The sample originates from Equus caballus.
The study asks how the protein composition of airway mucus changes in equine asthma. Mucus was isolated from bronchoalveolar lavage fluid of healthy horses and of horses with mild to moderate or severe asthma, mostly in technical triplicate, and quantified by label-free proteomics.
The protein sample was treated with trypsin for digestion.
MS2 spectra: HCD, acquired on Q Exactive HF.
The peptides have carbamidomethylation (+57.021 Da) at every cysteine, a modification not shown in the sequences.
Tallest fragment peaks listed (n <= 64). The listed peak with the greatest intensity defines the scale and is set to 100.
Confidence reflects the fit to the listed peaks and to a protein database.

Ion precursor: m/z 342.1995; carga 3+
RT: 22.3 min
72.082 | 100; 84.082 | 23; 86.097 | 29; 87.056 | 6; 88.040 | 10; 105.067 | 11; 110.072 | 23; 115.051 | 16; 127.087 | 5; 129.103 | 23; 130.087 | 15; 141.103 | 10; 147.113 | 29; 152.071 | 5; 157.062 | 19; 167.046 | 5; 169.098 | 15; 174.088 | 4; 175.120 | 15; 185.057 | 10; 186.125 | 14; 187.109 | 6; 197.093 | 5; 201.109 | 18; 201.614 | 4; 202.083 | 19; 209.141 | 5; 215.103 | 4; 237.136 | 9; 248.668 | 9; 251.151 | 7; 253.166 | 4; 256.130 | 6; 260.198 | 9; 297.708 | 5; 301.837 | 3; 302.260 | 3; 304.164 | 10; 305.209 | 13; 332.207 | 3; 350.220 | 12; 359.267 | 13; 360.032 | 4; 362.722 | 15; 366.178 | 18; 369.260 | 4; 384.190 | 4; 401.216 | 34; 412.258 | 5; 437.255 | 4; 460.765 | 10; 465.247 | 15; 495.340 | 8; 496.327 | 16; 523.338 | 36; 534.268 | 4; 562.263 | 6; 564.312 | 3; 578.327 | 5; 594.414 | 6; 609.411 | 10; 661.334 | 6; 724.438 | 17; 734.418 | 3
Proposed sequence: SNVDLHVLK
Reliability: 99%
Also possible: none
Mods: none; Chemical formula: C45H77N13O14; Calculated monoisotopic mass: 1023.5713 Da; Mass error: +5.2 ppm; Explained intensity: 62%; Bonds covered: 7 of 8; Stretches of unproven order: S1-N2
Fragment assignments:
72.082 | 100 = immonium V; 84.082 | 23 = immonium K-NH3; 86.097 | 29 = immonium L/I; 87.056 | 6 = immonium N; 88.040 | 10 = immonium D; 105.067 | 11 = unknown; 110.072 | 23 = immonium H; 115.051 | 16 = unknown; 127.087 | 5 = unknown; 129.103 | 23 = y1-H2O; 130.087 | 15 = y1-NH3; 141.103 | 10 = unknown; 147.113 | 29 = y1; 152.071 | 5 = unknown; 157.062 | 19 = unknown; 167.046 | 5 = unknown; 169.098 | 15 = unknown; 174.088 | 4 = a2; 175.120 | 15 = unknown; 185.057 | 10 = b2-NH3; 186.125 | 14 = unknown; 187.109 | 6 = int. VD-CO; 197.093 | 5 = unknown; 201.109 | 18 = unknown; 201.614 | 4 = unknown; 202.083 | 19 = b2; 209.141 | 5 = int. HV-CO; 215.103 | 4 = int. VD; 237.136 | 9 = int. HV; 248.668 | 9 = y4++; 251.151 | 7 = int. LH; 253.166 | 4 = unknown; 256.130 | 6 = unknown; 260.198 | 9 = y2; 297.708 | 5 = unknown; 301.837 | 3 = unknown; 302.260 | 3 = unknown; 304.164 | 10 = unknown; 305.209 | 13 = y5++; 332.207 | 3 = unknown; 350.220 | 12 = int. LHV; 359.267 | 13 = y3; 360.032 | 4 = unknown; 362.722 | 15 = y6++; 366.178 | 18 = int. DLH; 369.260 | 4 = unknown; 384.190 | 4 = unknown; 401.216 | 34 = unknown; 412.258 | 5 = y7++; 437.255 | 4 = unknown; 460.765 | 10 = y8-NH3++; 465.247 | 15 = int. VDLH; 495.340 | 8 = unknown; 496.327 | 16 = y4; 523.338 | 36 = unknown; 534.268 | 4 = unknown; 562.263 | 6 = unknown; 564.312 | 3 = unknown; 578.327 | 5 = unknown; 594.414 | 6 = unknown; 609.411 | 10 = y5; 661.334 | 6 = unknown; 724.438 | 17 = y6; 734.418 | 3 = unknown